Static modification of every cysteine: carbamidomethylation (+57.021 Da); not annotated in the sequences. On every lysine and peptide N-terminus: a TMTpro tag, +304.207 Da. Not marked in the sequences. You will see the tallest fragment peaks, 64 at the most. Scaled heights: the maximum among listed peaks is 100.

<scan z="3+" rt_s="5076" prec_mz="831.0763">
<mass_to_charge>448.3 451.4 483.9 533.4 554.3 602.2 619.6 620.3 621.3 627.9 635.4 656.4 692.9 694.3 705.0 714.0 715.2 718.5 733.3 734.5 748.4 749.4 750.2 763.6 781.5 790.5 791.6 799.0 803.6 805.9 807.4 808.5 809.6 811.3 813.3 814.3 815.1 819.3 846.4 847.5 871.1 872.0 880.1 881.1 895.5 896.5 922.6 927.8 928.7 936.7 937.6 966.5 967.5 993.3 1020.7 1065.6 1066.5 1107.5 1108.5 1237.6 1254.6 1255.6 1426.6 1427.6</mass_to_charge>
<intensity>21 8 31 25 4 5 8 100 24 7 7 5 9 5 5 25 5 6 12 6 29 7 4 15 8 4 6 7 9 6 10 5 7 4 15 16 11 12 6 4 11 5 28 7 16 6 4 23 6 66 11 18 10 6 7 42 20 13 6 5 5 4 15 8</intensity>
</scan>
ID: GDSALFAVN[+0.9840]GFNM[+15.9949]LIN[+0.9840]GGSER
Confidence: fairly high, 95%
Formula: C101[13C]7H168N26[15N]2O37S | Calculated mass: 2490.2021 Da | Precursor error: +2.0 ppm | Matched intensity: 75% | Bond coverage: 12 of 20 | From protein: Microtubule-associated protein 1B (MAP1B, P46821) | Taxon: Homo sapiens | Stretches of unproven order: G1-A4, N12-M13, N16-G17, G18-R21
Assigned peaks: y4 = 448.3, b7++ = 483.9, b8++ = 533.4, y10++ = 554.3, y6-H2O = 602.2, b10++ = 619.6, y6 = 620.3, y6 isotope = 621.3, y11++ = 627.9, b4 = 635.4, y12++ = 656.4, b11++ = 692.9, y13++ = 714.0, y7 = 733.3, y7 isotope = 734.5, b5 = 748.4, b5 isotope = 749.4, y14++ = 763.6, y15++ = 799.0, y8 = 846.4, b14-H2O++ = 871.1, b14++ = 880.1, b6 = 895.5, b6 isotope = 896.5, b15-H2O++ = 927.8, b15++ = 936.7, b7 = 966.5, b7 isotope = 967.5, b8 or y20++ = 1065.6, y10 = 1107.5, y10 isotope = 1108.5, b10 = 1237.6, y11 = 1254.6, y11 isotope = 1255.6, y13 = 1426.6, y13 isotope = 1427.6

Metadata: Sample species: Homo sapiens. Sample details: material: retina (macular punch inferior to fovea); mixed in multiplex: post-mortem interval 12 h and 18 h, 7 donors; fraction: high pH fraction 22% acetonitrile. Peptides were produced with trypsin as the protease. Spectra were acquired by CID fragmentation; the instrument was Orbitrap Eclipse. MS2 resolution: low (0.5 m/z tolerance).